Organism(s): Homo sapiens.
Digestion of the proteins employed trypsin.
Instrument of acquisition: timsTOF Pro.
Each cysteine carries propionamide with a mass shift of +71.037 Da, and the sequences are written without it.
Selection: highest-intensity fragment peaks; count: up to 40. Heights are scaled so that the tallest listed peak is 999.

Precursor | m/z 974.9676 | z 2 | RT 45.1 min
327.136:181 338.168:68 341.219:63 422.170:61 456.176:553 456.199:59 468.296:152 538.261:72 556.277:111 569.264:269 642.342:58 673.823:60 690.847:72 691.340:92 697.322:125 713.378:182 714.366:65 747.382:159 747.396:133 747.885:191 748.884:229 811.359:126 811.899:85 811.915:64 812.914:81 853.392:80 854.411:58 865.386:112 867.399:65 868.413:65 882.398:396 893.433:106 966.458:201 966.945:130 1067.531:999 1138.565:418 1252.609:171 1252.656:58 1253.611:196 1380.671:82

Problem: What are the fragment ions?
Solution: 468.296 y4, 642.342 y5, 713.378 y6, 1067.531 y9, 1138.565 y10, 1252.609 y11, 1380.671 y12, 690.847 y12(2+), 747.382 y13(2+), 811.899 y14(2+), 893.433 y15(2+), 327.136 b2, 456.176 b3, 569.264 b4, 697.322 b5, 811.359 b6, 882.398 b7, 865.386 b7-17, 854.411 a7, 966.458 precursor-17(2+), 747.885 y13(2+) M+1, 1253.611 y11 M+1

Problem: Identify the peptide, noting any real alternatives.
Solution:
#1 YYEIQNAPEQACHLAK | secure

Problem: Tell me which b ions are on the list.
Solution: b2, b3, b4, b5, b6 and b7.

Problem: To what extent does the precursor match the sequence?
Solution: The m/z calculates to 974.9647, so the error is +2.9 ppm.

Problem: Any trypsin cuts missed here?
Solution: Missed cleavages: none.